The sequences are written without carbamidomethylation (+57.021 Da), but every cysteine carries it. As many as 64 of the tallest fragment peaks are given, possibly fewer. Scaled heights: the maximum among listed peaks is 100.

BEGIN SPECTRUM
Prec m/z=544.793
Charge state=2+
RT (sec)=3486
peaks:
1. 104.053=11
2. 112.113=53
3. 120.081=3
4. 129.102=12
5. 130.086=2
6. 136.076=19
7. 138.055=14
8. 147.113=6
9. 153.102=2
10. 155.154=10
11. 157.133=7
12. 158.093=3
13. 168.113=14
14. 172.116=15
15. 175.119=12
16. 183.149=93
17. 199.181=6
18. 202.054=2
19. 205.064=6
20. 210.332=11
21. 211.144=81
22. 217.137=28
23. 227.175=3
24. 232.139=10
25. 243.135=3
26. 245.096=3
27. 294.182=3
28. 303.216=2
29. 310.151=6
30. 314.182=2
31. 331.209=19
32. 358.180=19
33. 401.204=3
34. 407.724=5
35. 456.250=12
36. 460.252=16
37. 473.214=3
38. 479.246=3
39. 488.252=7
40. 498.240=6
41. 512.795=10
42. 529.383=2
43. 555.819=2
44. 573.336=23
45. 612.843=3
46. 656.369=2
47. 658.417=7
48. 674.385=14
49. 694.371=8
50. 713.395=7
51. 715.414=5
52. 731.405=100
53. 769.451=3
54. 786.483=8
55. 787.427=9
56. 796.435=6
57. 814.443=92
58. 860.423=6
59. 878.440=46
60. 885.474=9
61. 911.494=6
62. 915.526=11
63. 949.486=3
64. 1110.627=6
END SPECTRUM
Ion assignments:
104.053: imm. M
112.113: a1
158.093: y1-NH3
175.119: y1
183.149: a2
205.064: internal-M(ox)G
211.144: b2
232.139: y2
243.135: internal-LE
294.182: b3-CH4SO
314.182: y3-NH3
331.209: y3
358.180: b3
401.204: internal-GTLE
460.252: y4
498.240: b5-H2O
512.795: p-CH4SO^2
573.336: y5
656.369: y6-H2O
674.385: y6
713.395: y7-H2O
731.405: y7
814.443: y8-CH4SO
860.423: y8-H2O
878.440: y8
885.474: y9-CH4SO
949.486: y9
Possible identities: {"(+26)-IAM(ox)GTLEVGR": "80%", "something unlisted": "20%"}

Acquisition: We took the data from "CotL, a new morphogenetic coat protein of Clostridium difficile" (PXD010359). Origin (species): Clostridioides difficile 630. Recorded for this sample: strain: 630; material: spores; extract: total spore proteins, urea 8 M. Proteolysis: trypsin. Tandem mass spectra were obtained on Q Exactive HF by means of HCD fragmentation.